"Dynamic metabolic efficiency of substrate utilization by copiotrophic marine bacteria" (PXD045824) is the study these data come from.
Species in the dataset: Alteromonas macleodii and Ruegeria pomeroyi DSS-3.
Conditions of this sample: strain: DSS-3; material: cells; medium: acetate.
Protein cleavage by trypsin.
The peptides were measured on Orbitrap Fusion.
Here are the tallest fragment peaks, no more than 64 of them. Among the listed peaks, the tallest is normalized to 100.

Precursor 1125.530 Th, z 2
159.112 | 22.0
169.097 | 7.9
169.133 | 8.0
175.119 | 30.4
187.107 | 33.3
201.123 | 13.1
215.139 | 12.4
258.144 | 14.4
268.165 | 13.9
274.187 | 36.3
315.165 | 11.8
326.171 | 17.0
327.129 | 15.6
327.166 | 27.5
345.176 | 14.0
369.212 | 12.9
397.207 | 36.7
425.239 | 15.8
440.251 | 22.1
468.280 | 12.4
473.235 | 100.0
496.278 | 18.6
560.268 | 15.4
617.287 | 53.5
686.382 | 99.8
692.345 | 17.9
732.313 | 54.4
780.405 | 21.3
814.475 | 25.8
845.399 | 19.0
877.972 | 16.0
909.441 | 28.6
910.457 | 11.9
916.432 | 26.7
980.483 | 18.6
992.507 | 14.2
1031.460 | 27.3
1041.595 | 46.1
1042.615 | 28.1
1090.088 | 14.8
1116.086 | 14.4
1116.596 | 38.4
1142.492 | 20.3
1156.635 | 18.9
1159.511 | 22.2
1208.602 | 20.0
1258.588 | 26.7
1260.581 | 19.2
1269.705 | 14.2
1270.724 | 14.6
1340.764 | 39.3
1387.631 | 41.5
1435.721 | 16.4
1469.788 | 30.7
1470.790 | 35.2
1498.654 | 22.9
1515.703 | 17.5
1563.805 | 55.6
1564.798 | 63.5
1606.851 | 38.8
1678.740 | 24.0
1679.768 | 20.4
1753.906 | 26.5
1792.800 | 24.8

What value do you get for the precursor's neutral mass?
2249.045 Da, the result of (m/z minus 1.00728) times 2.

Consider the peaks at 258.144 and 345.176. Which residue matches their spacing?
gap=87.032; residue=serine (S); residue mass=87.032

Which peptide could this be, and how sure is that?
SVASLNYQEVQDAIDGSPNDK
Estimated confidence: very high
Other candidates: none

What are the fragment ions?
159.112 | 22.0 [a2+]
169.097 | 7.9 [b2-H2O+]
169.133 | 8.0 [unknown]
175.119 | 30.4 [unknown]
187.107 | 33.3 [b2+]
201.123 | 13.1 [unknown]
215.139 | 12.4 [unknown]
258.144 | 14.4 [b3+]
268.165 | 13.9 [unknown]
274.187 | 36.3 [unknown]
315.165 | 11.8 [SLN internal]
326.171 | 17.0 [unknown]
327.129 | 15.6 [PND internal]
327.166 | 27.5 [b4-H2O+]
345.176 | 14.0 [b4+]
369.212 | 12.9 [unknown]
397.207 | 36.7 [unknown]
425.239 | 15.8 [unknown]
440.251 | 22.1 [b5-H2O+]
468.280 | 12.4 [unknown]
473.235 | 100.0 [y4+]
496.278 | 18.6 [unknown]
560.268 | 15.4 [y5+]
617.287 | 53.5 [y6+]
686.382 | 99.8 [unknown]
692.345 | 17.9 [unknown]
732.313 | 54.4 [y7+]
780.405 | 21.3 [unknown]
814.475 | 25.8 [unknown]
845.399 | 19.0 [y8+]
877.972 | 16.0 [unknown]
909.441 | 28.6 [unknown]
910.457 | 11.9 [unknown]
916.432 | 26.7 [y9+]
980.483 | 18.6 [unknown]
992.507 | 14.2 [unknown]
1031.460 | 27.3 [y10+]
1041.595 | 46.1 [unknown]
1042.615 | 28.1 [unknown]
1090.088 | 14.8 [unknown]
1116.086 | 14.4 [unknown]
1116.596 | 38.4 [unknown]
1142.492 | 20.3 [y11-NH3+]
1156.635 | 18.9 [unknown]
1159.511 | 22.2 [y11+]
1208.602 | 20.0 [unknown]
1258.588 | 26.7 [y12+]
1260.581 | 19.2 [unknown]
1269.705 | 14.2 [unknown]
1270.724 | 14.6 [unknown]
1340.764 | 39.3 [unknown]
1387.631 | 41.5 [y13+]
1435.721 | 16.4 [unknown]
1469.788 | 30.7 [unknown]
1470.790 | 35.2 [unknown]
1498.654 | 22.9 [y14-NH3+]
1515.703 | 17.5 [unknown]
1563.805 | 55.6 [unknown]
1564.798 | 63.5 [unknown]
1606.851 | 38.8 [unknown]
1678.740 | 24.0 [y15+]
1679.768 | 20.4 [unknown]
1753.906 | 26.5 [unknown]
1792.800 | 24.8 [y16+]

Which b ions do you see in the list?
b2, b3 and b4.